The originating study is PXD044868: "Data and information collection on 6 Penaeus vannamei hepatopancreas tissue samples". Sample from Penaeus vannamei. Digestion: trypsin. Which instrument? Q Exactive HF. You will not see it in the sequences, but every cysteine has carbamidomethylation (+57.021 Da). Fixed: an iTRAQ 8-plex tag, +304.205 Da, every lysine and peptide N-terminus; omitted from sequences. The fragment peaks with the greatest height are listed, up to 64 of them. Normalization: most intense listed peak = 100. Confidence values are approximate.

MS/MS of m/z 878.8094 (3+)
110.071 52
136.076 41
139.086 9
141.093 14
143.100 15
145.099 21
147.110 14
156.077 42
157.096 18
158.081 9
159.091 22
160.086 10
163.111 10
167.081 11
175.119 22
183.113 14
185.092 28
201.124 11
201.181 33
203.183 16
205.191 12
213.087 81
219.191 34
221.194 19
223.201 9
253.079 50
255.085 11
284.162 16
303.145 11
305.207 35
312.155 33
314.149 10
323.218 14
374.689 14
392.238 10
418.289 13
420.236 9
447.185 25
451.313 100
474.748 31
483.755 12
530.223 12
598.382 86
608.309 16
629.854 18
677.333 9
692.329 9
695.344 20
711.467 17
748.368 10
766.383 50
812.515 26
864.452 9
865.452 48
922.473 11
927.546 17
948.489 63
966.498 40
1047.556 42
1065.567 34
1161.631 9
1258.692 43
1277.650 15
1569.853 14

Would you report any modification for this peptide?
No, none.

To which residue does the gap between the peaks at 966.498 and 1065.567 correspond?
gap=99.069; residue=valine (V); residue mass=99.068

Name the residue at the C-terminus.
Lysine, symbol K.

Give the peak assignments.
451.31 (y1), 598.38 (y2), 711.47 (y3), 812.52 (y4), 927.55 (y5), 1161.63 (y7), 1258.69 (y8), 629.85 (y8²⁺), 1569.85 (y11), 392.24 (b1), 608.31 (b3), 695.34 (b4), 766.38 (b5), 865.45 (b6), 966.50 (b7), 1065.57 (b8), 1277.65 (b10), 677.33 (b4-H2O), 748.37 (b5-H2O), 948.49 (b7-H2O), 1047.56 (b8-H2O), 157.10 (internal PS-CO), 167.08 (internal PS-H2O), 183.11 (internal VT-H2O), 185.09 (internal PS), 201.12 (internal VT), 213.09 (internal PD), 312.16 (internal VPD), 447.19 (internal PSFD)

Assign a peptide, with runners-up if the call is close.
SSESAVTVPDVPSFDTLFK
Chance of being right: 0.99

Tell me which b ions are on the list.
b1, b3, b4, b5, b6, b7, b8 and b10.